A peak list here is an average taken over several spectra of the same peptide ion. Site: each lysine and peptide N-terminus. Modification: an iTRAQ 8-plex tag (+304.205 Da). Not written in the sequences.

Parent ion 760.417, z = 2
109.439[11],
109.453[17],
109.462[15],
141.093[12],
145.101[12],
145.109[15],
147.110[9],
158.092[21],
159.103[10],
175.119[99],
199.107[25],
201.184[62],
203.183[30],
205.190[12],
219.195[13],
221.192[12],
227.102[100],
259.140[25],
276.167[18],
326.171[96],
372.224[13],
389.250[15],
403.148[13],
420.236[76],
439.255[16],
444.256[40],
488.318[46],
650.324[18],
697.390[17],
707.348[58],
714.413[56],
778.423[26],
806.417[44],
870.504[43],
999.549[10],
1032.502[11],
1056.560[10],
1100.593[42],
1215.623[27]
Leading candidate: DTEGVPEVLTR
Match probability: 0.99
Calculated monoisotopic mass: 1518.8196 Da; Matched intensity: 73%; Bond coverage: 9 of 10; Taxon: Arabidopsis thaliana
Explained peaks:
- 227.102: int PE
- 175.119: y1
- 326.171: int VPE
- 420.236: b1
- 707.348: b4
- 714.413: y6
- 488.318: y4
- 806.417: b5
- 870.504: y8
- 1100.593: y10
- 778.423: a5
- 259.140: y2-NH3
- 199.107: int PE-CO
- 158.092: y1-NH3
- 650.324: b3
- 276.167: y2
- 697.390: y6-NH3
- 439.255: int PEVL
- 389.250: y3
- 372.224: y3-NH3
- 1032.502: b7
- 999.549: y9

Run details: The material is from Arabidopsis thaliana. Fragmentation mode: HCD.